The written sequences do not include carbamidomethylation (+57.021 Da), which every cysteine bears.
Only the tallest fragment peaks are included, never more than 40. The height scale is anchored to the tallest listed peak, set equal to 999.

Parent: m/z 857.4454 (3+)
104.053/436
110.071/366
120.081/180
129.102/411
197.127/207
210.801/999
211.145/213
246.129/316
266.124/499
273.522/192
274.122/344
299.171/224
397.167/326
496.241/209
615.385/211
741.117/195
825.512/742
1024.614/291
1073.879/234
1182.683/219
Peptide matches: {"GAHMVFITAGMGGGTGTGAAPIVAQVAK": "90%"}
Precursor error: -0.0 ppm
Cleavages seen: 7 of 27
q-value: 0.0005
Source protein: Cell division protein FtsZ (ftsZ, Q0K6M9)
Protein's organism: Cupriavidus necator
Peak labels:
m/z 104.05: imm. M
m/z 110.07: imm. H
m/z 120.08: imm. F
m/z 129.10: y1-H2O
m/z 211.15: int PI
m/z 266.12: b3
m/z 299.17: int VAQ
m/z 397.17: b4
m/z 496.24: b5
m/z 615.39: y6
m/z 825.51: y8
m/z 1024.61: y11
m/z 1182.68: y13

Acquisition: Species: Cupriavidus necator H16. Conditions of this sample: strain: Re2058/pCB113 (derived from H16); material: promoter pull-down eluate from crude protein extract; medium: mineral salts medium with canola oil and urea; treatment: promoter DNA pull-down. The peptides come from proteins digested with trypsin. For these measurements the instrument was Q Exactive HF. The peak lists were processed by MaxQuant, which moves fragments of known charge to their 1+ m/z.